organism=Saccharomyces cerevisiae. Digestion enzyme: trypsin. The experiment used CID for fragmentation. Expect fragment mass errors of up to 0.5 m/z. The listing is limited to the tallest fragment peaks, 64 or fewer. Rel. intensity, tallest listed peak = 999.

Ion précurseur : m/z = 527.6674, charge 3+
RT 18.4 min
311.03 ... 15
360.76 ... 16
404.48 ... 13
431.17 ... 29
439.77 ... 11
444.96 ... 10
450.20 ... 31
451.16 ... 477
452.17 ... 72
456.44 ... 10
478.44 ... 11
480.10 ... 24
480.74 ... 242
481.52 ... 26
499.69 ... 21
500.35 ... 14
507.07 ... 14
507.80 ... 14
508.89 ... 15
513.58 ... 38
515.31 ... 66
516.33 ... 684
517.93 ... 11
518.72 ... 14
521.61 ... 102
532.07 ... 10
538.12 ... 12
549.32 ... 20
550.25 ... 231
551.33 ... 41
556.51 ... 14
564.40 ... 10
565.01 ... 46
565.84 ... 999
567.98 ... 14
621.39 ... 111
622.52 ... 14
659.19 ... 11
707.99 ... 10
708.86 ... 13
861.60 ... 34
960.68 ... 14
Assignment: [+304.2054]-VIGETGVAVK[+304.2054]
Certainty: 0.99
Could also be: none
Modifications: an iTRAQ 8-plex tag on the N-terminus and an iTRAQ 8-plex tag on K10; Elemental formula: C57[13C]14H125N17[15N]2O20; Calculated monoisotopic mass: 1579.9759 Da; Matched intensity: 83%; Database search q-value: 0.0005; Protein's organism: Saccharomyces cerevisiae; Measured neutral mass: 1579.980 Da
Annotated peaks:
mz,ion
451.16,y1 +K[+304.2054]
550.25,y2 +V
621.39,y3 +A
480.74,b7++
516.33,b8++ +A
565.84,b9++ +V
521.61,p-H2O+++
452.17,y1 isotope
551.33,y2 isotope
622.52,y3 isotope